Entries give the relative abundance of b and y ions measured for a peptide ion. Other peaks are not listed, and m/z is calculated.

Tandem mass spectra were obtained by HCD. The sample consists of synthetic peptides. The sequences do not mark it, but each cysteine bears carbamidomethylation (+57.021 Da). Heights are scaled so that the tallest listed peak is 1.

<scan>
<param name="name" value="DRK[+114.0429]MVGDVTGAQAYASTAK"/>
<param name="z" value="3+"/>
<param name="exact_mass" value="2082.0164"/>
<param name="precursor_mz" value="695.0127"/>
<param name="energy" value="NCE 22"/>
<mz>147.113 218.150 319.198 406.230 420.217 458.719 477.267 484.246 508.253 534.770 558.777 587.288 622.806 640.330 645.314 670.328 686.836 711.367 722.354 744.382 801.404 803.886 839.426 910.463 916.431 933.444 967.484 1015.499 1068.532 1116.547 1244.605</mz>
<intensity>0.170 0.100 0.100 0.140 0.160 0.250 0.200 0.100 0.770 0.520 0.840 0.370 0.760 0.720 0.110 0.110 0.730 0.810 0.540 0.260 0.160 0.120 0.860 0.340 0.320 0.300 1.000 0.500 0.690 0.150 0.120</intensity>
<ion>"y1" "y2" "y3" "y4" "y8^2" "b7^2" "y5" "y10^2" "b8^2" "y11^2" "b9^2" "b10^2" "b11^2" "y6" "b4" "y14^2" "b12^2" "y7" "b13^2" "b5" "b6" "b14^2" "y8" "y9" "b7" "b17^2" "y10" "b8" "y11" "b9" "b11"</ion>
</scan>

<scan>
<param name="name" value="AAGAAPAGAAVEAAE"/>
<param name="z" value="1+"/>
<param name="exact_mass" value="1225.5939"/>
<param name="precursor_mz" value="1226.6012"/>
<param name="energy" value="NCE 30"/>
<mz>200.103 271.140 342.177 510.267 567.289 638.326 709.363 808.431 885.431 937.474 956.468 1008.511</mz>
<intensity>0.130 0.320 0.420 0.380 0.670 0.650 0.520 0.380 1.000 0.280 0.120 0.220</intensity>
<ion>"b3" "b4" "b5" "b7" "b8" "b9" "b10" "b11" "y10" "b12" "y11" "b13"</ion>
</scan>

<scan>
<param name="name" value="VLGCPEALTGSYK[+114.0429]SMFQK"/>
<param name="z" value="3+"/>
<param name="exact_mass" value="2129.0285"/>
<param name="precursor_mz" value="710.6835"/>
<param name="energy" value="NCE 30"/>
<mz>147.113 213.160 270.181 275.171 422.240 430.212 553.280 595.287 640.312 702.353 737.872 802.393 850.919 882.450 930.935 941.476 959.445 1045.514 1132.546 1189.567 1290.615 1403.699</mz>
<intensity>0.170 0.460 0.120 0.080 0.110 0.060 0.100 0.040 0.180 0.100 0.060 0.050 1.000 0.180 0.080 0.070 0.190 0.120 0.100 0.300 0.370 0.090</intensity>
<ion>"y1" "b2" "b3" "y2" "y3" "b4" "y4" "y9^2" "y5" "y11^2" "y12^2" "y13^2" "y14^2" "y6" "y15^2" "b9" "y16^2" "y7" "y8" "y9" "y10" "y11"</ion>
</scan>

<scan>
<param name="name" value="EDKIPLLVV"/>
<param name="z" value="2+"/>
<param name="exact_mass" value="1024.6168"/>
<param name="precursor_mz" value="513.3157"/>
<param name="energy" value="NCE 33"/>
<mz>118.086 217.155 245.077 292.158 330.239 348.700 373.172 405.242 486.256 540.376 583.309 696.393 809.477 908.545</mz>
<intensity>0.340 0.700 0.020 0.040 0.010 0.050 0.160 0.020 0.440 0.040 0.140 1.000 0.880 0.080</intensity>
<ion>"y1" "y2" "b2" "b5^2" "y3" "b6^2" "b3" "b7^2" "b4" "y5" "b5" "b6" "b7" "b8"</ion>
</scan>

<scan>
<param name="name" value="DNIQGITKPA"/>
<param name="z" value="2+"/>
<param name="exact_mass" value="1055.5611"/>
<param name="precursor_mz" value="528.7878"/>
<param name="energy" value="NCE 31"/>
<mz>187.108 230.077 315.203 343.161 357.711 414.253 416.250 471.220 529.334 586.356 714.414 742.373 827.499</mz>
<intensity>0.680 1.000 0.130 0.250 0.030 0.080 0.150 0.040 0.610 0.490 0.220 0.030 0.070</intensity>
<ion>"y2" "b2" "y3" "b3" "y7^2" "y8^2" "y4" "b4" "y5" "y6" "y7" "b7" "y8"</ion>
</scan>

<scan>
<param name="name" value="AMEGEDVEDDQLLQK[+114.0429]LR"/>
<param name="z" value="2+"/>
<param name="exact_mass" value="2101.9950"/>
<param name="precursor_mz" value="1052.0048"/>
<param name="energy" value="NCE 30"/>
<mz>175.119 203.085 288.203 332.127 389.149 518.192 530.341 633.218 658.399 732.287 771.484 793.413 857.934 861.329 884.568 886.445 950.966 976.356 1012.626 1016.486 1091.383 1127.653 1219.442 1242.680 1332.526 1371.723 1470.791 1585.818 1714.861 1771.882 1900.925</mz>
<intensity>0.350 0.340 0.360 0.160 0.070 0.120 0.620 0.330 0.850 0.170 0.810 0.040 0.020 0.060 0.470 0.100 0.090 0.040 0.470 0.030 0.050 0.420 0.050 0.690 0.060 1.000 0.270 0.280 0.040 0.090 0.040</intensity>
<ion>"y1" "b2" "y2" "b3" "b4" "b5" "y3" "b6" "y4" "b7" "y5" "y12^2" "y13^2" "b8" "y6" "y14^2" "y15^2" "b9" "y7" "y16^2" "b10" "y8" "b11" "y9" "b12" "y10" "y11" "y12" "y13" "y14" "y15"</ion>
</scan>

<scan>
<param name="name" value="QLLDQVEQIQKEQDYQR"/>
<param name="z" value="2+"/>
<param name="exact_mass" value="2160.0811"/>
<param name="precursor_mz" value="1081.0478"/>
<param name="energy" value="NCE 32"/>
<mz>175.119 242.150 303.178 355.234 466.241 470.261 598.320 668.336 697.388 709.326 732.857 782.392 826.430 838.369 846.421 903.935 954.489 960.477 966.464 1017.019 1094.522 1207.607 1335.665 1464.708 1563.776 1691.835 1806.862 1919.946</mz>
<intensity>0.320 0.450 0.170 0.330 1.000 0.330 0.220 0.070 0.080 0.500 0.110 0.110 0.140 0.750 0.320 0.210 0.060 0.270 0.730 0.060 0.940 0.600 0.510 0.890 0.410 0.140 0.180 0.080</intensity>
<ion>"y1" "b2" "y2" "b3" "y3" "b4" "b5" "y10^2" "b6" "y5" "y11^2" "y12^2" "b7" "y6" "y13^2" "y14^2" "b8" "y15^2" "y7" "y16^2" "y8" "y9" "y10" "y11" "y12" "y13" "y14" "y15"</ion>
</scan>

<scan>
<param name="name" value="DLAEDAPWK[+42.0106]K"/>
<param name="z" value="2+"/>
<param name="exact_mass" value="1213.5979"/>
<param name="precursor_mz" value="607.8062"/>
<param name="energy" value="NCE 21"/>
<mz>147.113 229.118 300.155 317.218 429.198 458.232 493.751 503.298 544.225 550.293 600.350 615.262 671.388 712.315 786.414 898.394 915.457 986.494 1068.500</mz>
<intensity>0.290 0.870 0.530 0.090 0.260 0.040 0.590 0.050 0.170 0.040 1.000 0.380 0.380 0.010 0.720 0.020 0.690 0.810 0.180</intensity>
<ion>"y1" "b2" "b3" "y2" "b4" "y7^2" "y8^2" "y3" "b5" "y9^2" "y4" "b6" "y5" "b7" "y6" "b8" "y7" "y8" "b9"</ion>
</scan>

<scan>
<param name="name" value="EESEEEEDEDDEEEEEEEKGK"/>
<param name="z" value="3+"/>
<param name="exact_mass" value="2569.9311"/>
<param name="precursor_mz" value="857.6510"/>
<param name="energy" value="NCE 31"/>
<mz>204.134 259.092 332.229 346.124 475.167 675.781 719.357 797.816 848.400 855.329 919.850 984.372 1048.893 1106.485 1113.414 1156.930 1350.554</mz>
<intensity>0.170 0.640 0.140 0.160 0.090 0.120 0.130 0.120 0.980 0.620 0.590 1.000 0.650 0.110 0.150 0.350 0.100</intensity>
<ion>"y2" "b2" "y3" "b3" "b4" "y11^2" "y6" "y13^2" "y7" "y14^2" "y15^2" "y16^2" "y17^2" "y9" "y18^2" "y19^2" "y11"</ion>
</scan>

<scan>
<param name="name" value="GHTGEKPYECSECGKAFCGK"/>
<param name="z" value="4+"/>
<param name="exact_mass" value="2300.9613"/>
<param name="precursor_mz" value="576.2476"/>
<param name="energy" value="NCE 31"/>
<mz>147.113 195.088 204.134 291.639 296.135 353.157 354.177 355.686 364.165 384.197 435.179 435.709 464.212 482.199 500.230 511.233 528.734 564.899 572.250 580.245 582.270 597.919 607.597 610.294 623.761 652.265 669.618 688.283 703.301 710.365 716.786 719.293 767.387 796.809 798.318 846.844 910.892 927.418 1056.460 1143.492 1303.523 1432.565</mz>
<intensity>0.070 0.960 0.120 0.010 0.180 0.020 0.020 0.020 0.150 0.040 0.010 0.030 0.190 0.100 0.030 0.170 0.010 0.220 1.000 0.030 0.370 0.010 0.070 0.070 0.020 0.180 0.180 0.050 0.580 0.050 0.190 0.030 0.140 0.030 0.180 0.500 0.040 0.110 0.030 0.040 0.030 0.020</intensity>
<ion>"y1" "b2" "y2" "y5^2" "b3" "b4" "b7^2" "y6^2" "y3" "y7^2" "y11^3" "b8^2" "y8^2" "b5" "b9^2" "y4" "y9^2" "y14^3" "y10^2" "b10^2" "y5" "b16^3" "y15^3" "b6" "b11^2" "y11^2" "y17^3" "b12^2" "y18^3" "y6" "y12^2" "b19^3" "y7" "b14^2" "y13^2" "y14^2" "y15^2" "y8" "y9" "y10" "y11" "y12"</ion>
</scan>

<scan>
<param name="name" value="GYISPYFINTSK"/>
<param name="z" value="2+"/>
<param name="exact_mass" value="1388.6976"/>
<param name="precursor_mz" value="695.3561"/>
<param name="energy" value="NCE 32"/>
<mz>147.113 221.092 234.145 334.176 335.193 421.208 436.729 449.235 485.256 518.261 528.772 562.320 709.388 872.451 969.504 1056.536 1169.620</mz>
<intensity>0.070 1.000 0.110 0.440 0.170 0.270 0.020 0.520 0.580 0.010 0.100 0.360 0.500 0.270 0.900 0.620 0.080</intensity>
<ion>"y1" "b2" "y2" "b3" "y3" "b4" "y7^2" "y4" "y8^2" "b5" "y9^2" "y5" "y6" "y7" "y8" "y9" "y10"</ion>
</scan>

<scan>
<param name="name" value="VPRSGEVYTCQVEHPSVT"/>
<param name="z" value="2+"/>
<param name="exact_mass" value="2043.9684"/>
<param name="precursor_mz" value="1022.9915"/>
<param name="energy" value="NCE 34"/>
<mz>110.071 219.134 403.219 540.278 626.326 639.301 688.835 725.394 753.356 821.886 870.412 888.457 913.928 989.505 1149.536 1277.594 1376.663 1505.705 1642.764</mz>
<intensity>0.670 0.150 0.460 0.110 0.150 0.140 0.130 0.120 0.090 0.540 0.070 0.160 0.220 0.140 0.150 0.240 0.200 1.000 0.410</intensity>
<ion>"Imm-H" "y2" "y4" "y5" "b6" "b11^2" "b12^2" "b7" "b13^2" "b14^2" "b15^2" "b8" "b16^2" "b9" "b10" "b11" "b12" "b13" "b14"</ion>
</scan>